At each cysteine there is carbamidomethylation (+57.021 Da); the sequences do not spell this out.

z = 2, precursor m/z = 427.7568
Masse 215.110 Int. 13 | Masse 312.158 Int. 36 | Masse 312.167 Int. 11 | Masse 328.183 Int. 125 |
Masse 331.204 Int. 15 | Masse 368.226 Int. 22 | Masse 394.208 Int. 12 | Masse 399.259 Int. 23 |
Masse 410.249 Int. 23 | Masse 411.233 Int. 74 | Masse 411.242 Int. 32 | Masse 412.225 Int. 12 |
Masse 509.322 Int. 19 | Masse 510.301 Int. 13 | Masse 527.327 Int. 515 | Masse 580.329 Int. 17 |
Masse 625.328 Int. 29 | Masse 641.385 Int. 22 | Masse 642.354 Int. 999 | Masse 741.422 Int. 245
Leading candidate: IVDVPVGR (confidence 99%)
Chemical formula: C38H67N11O11
Theoretical neutral mass: 853.5022 Da
Share of listed intensity explained: 91%
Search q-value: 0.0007
Protein match: ATP synthase subunit alpha (atpA, B8H5I2)
Protein positions: 95-102
Species: Caulobacter vibrioides
Observed mass: 853.499 Da
Specificity: one end was not made by the enzyme
Order taken from the database: V4-P5, V6-R8
Marked peaks:
y3 331.204
y5 527.327
y6 642.354
y7 741.422
b3 328.183
y2-NH3 215.110
y4-H2O 410.249
y4-NH3 411.233
y5-NH3 510.301
y6-NH3 625.328

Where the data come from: The sample comes from Caulobacter vibrioides NA1000. Recorded for this sample: strain: NA1000; medium: PYE. Cleavage enzyme: trypsin. Mass spectrometer: timsTOF Pro.